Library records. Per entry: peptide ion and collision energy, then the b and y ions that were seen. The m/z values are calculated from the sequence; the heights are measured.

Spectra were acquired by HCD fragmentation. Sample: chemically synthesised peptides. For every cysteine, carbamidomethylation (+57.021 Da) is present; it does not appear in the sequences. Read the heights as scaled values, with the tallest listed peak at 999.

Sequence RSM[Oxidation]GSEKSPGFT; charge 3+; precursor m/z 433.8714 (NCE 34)
120.066 999 y1
196.092 58 b3^2
224.602 7 b4^2
244.140 52 b2
267.134 80 y2
268.118 10 b5^2
391.176 66 b3
396.687 14 b7^2
421.208 58 y4
426.709 12 y8^2
440.203 120 b8^2
448.197 89 b4
488.729 10 b9^2
508.240 127 y5
517.240 143 b10^2
535.229 87 b5
590.774 24 b11^2
664.272 248 b6
765.378 13 y7
792.367 77 b7
879.399 49 b8

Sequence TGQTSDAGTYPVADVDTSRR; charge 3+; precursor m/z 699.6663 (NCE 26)
159.076 130 b2
260.154 26 y4^2
287.135 301 b3
367.201 27 y6^2
388.183 144 b4
475.215 37 b5
519.300 63 y4
558.294 153 y10^2
634.327 40 y5
639.826 133 y11^2
661.279 35 b7
690.349 187 y12^2
718.860 861 y13^2
754.379 692 y14^2
811.892 579 y15^2
855.408 979 y16^2
905.932 999 y17^2
961.940 59 b19^2
969.961 43 y18^2
998.472 31 y19^2

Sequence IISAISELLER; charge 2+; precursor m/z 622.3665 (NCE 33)
175.119 76 y1
227.175 241 b2
304.162 36 y2
314.207 65 b3
385.245 77 b4
417.246 39 y3
430.248 5 y7^2
498.329 10 b5
530.330 71 y4
659.372 72 y5
714.403 12 b7
746.404 430 y6
859.488 190 y7
930.525 126 y8
1017.557 999 y9
1130.642 48 y10